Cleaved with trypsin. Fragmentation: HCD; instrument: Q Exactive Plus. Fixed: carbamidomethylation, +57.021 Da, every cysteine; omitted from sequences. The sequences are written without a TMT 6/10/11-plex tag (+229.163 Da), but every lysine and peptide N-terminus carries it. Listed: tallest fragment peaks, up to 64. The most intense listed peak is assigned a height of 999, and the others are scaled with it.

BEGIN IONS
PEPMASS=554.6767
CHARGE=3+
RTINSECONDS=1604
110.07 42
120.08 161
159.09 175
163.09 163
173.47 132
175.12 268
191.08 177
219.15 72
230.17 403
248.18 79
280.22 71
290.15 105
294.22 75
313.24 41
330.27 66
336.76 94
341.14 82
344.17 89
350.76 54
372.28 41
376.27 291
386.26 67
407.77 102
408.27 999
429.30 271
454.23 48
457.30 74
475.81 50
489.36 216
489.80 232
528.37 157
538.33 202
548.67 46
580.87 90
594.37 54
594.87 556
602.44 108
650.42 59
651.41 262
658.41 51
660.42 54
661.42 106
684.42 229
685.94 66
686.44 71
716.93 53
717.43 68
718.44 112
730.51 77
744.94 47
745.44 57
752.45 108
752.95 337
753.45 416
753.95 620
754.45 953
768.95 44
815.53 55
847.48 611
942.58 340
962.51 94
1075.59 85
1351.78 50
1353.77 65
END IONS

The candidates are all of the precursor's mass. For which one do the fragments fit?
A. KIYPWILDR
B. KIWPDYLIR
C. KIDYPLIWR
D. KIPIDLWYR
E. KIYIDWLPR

Which one? C, KIDYPLIWR. The matched b and y ions number 6 for A, 5 for B, 13 for C, 5 for D and 5 for E.

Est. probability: 99%
Fragment annotation: W immonium = 159.09 | y(1) = 175.12 | intact tag = 230.17 | b(1) 2+ = 294.22 | y(2)-NH3 = 344.17 | b(2) 2+ = 350.76 | b(3) 2+ = 408.27 | b(4) 2+ = 489.80 | b(5) 2+ = 538.33 | p-H2O 3+ = 548.67 | b(6) 2+ = 594.87 | b(7) 2+ = 651.41 | y(5) = 684.42 | b(3) = 815.53 | y(6) = 847.48 | y(7) = 962.51 | y(8) = 1075.59